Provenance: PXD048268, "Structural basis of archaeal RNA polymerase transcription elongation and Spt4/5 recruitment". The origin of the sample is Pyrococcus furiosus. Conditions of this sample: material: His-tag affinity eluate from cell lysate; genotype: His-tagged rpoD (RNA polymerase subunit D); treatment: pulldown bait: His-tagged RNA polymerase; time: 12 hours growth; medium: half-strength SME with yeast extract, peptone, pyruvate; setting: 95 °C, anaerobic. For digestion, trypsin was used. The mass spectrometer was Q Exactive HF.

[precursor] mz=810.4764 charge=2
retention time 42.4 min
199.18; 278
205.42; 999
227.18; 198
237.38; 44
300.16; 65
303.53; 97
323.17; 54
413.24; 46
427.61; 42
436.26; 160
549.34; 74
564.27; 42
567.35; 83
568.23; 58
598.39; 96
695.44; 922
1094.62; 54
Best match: LLEGIDNGIPPQILK
Chance of being right: 90%
PTMs: none
Elemental formula: C74H126N18O22
Theoretical neutral mass: 1618.9294 Da
Precursor error: +5.5 ppm
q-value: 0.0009
Species: Pyrococcus furiosus
Observed mass: 1618.938 Da
Order not fixed by the main ion series: E3-G4, D6-I9, P11-K15
Fragment ions: a2 = 199.18, b2 = 227.18, LEG internal = 300.16, PPQ internal = 323.17, b4 = 413.24, IPPQ internal = 436.26, y5 = 598.39, y6 = 695.44, y10 = 1094.62